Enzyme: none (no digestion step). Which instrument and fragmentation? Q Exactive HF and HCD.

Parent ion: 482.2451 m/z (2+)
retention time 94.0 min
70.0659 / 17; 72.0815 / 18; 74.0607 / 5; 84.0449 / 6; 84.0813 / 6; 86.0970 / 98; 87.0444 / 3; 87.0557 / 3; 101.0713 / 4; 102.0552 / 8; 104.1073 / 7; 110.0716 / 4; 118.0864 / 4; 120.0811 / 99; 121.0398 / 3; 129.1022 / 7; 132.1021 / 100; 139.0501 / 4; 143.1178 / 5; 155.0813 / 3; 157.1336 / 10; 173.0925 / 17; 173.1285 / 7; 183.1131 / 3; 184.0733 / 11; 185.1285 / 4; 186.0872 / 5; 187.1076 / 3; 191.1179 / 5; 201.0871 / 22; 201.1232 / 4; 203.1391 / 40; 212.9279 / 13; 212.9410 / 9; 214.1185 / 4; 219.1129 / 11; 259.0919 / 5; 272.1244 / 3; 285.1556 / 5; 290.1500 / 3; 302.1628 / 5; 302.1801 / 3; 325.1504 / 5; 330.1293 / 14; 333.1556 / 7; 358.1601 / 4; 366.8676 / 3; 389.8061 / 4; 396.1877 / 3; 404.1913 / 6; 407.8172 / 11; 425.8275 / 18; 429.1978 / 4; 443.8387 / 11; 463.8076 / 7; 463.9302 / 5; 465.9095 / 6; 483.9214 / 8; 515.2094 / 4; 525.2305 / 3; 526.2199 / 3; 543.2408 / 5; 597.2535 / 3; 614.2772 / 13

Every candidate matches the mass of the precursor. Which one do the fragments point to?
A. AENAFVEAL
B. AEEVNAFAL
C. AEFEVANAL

B fits best.

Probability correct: 99%
Fragment annotation: 72.0815 is immonium V | 84.0449 is immonium E-18 | 86.0970 is immonium L/I | 87.0557 is immonium N | 102.0552 is immonium E | 120.0811 is immonium F | 132.1021 is y1 | 173.0925 is a2 | 185.1285 is y2-18 | 186.0872 is internal-NA | 191.1179 is internal-AF-28 | 201.0871 is b2 | 203.1391 is y2 | 214.1185 is internal-VN | 219.1129 is internal-AF | 259.0919 is internal-EE | 285.1556 is internal-VNA | 290.1500 is internal-AFA | 330.1293 is b3 | 333.1556 is internal-NAF | 358.1601 is internal-EEV | 404.1913 is internal-NAFA | 429.1978 is b4 | 525.2305 is b5-18 | 526.2199 is b5-17 | 543.2408 is b5 | 597.2535 is b6-17 | 614.2772 is b6